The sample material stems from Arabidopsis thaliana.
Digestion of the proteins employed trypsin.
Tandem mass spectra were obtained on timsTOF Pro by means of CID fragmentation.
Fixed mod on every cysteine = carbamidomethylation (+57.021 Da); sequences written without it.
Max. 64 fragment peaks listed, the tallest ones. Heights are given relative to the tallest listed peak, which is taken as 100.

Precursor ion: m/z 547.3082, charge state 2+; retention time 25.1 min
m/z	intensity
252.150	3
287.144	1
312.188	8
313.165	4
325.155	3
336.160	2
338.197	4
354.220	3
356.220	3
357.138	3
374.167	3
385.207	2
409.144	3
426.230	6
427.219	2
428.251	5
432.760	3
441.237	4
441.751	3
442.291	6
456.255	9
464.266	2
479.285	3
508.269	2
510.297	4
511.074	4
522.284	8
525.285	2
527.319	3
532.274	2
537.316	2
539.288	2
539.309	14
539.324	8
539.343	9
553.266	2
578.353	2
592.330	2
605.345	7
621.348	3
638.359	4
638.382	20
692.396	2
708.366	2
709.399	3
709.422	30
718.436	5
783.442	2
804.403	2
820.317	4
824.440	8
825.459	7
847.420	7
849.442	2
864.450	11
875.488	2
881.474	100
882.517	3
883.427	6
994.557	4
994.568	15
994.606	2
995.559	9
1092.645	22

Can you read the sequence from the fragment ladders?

The precursor m/z of 547.3082 at charge 2+ translates to a neutral mass of 1092.602 Da.

From the C-terminus, the y series, with water plus one proton (19.018) as its origin:
y 426.230: +407.212 = an unresolved gap
y 539.309: +113.079 = L/I
y 638.382: +99.073 = V
y 709.399: +71.017 = A
y 824.440: +115.041 = D
y 881.474: +57.034 = G
y 994.557: +113.083 = L/I
Last y ion to MH+: 99.05 = V

For the b series, read from the N-terminus and start from a proton (1.007):
b 385.207: +384.200 = an unresolved gap
b 456.255: +71.048 = A

Sequence with mass gaps: VLGDAVL<gap 407.212>. Any L could be I.

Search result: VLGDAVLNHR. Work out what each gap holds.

407.212 Da is NHR, whose residues add up to 407.203.
The peptide's calculated mass is 1092.604 Da.

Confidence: secure, 99%
Annotated peaks: y3 +NHR 426.230, y4 +L 539.309, y5 +V 638.382, y6 +A 709.399, y7 +D 824.440, y8 +G 881.474, y8++ 441.237, y9 +L 994.557, b4 385.207, b5 +A 456.255, y4-NH3 522.284, y5-NH3 621.348, y6-NH3 692.396, y8-NH3 864.450, b6-H2O 537.316, a5 428.251, int(VLNH) 464.266